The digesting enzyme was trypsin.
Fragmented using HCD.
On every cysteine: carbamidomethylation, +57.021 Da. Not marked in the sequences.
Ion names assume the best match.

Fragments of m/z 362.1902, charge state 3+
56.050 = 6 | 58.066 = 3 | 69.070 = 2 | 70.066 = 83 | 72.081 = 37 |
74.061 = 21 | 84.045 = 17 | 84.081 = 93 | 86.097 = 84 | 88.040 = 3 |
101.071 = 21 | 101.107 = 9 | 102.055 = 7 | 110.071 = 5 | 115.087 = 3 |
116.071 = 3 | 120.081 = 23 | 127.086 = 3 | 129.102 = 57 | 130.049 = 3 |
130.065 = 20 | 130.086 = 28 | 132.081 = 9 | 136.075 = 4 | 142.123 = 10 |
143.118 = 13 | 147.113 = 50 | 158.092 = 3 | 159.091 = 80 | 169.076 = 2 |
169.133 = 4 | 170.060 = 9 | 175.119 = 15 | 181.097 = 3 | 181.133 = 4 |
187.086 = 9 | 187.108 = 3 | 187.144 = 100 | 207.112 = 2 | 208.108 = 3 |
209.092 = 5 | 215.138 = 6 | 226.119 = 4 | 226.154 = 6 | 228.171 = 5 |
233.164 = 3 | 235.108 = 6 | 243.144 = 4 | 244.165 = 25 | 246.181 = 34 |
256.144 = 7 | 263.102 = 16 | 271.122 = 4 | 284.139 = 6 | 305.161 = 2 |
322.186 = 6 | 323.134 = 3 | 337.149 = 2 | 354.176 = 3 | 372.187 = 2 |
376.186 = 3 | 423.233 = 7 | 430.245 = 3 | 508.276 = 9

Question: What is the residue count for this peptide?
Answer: The peptide has 8 residues.

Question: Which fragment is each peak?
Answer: y1 +K at 147.113 | y1^2 at 74.061 | y2 +P at 244.165 | y3 +W at 430.245 | b2 +KN at 243.144 | b3 +E at 372.187 | y1-H2O at 129.102 | y1-NH3 at 130.086 | y2-H2O at 226.154 | y3-NH3^2 at 207.112 | b2-NH3 at 226.119 | b3-H2O at 354.176 | a1 at 101.107 | immonium P at 70.066 | immonium E-H2O at 84.045 | immonium K-NH3 at 84.081 | immonium E at 102.055 | immonium W at 159.091

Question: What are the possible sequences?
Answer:
1) KNEPWWPK, high, 95%

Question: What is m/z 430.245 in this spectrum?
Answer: m/z 430.245 is y3: the last 3 residues (WPK), charge 1+.

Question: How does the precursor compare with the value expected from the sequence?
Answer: The calculated m/z equals 362.1907; accordingly, the error equals -1.3 ppm.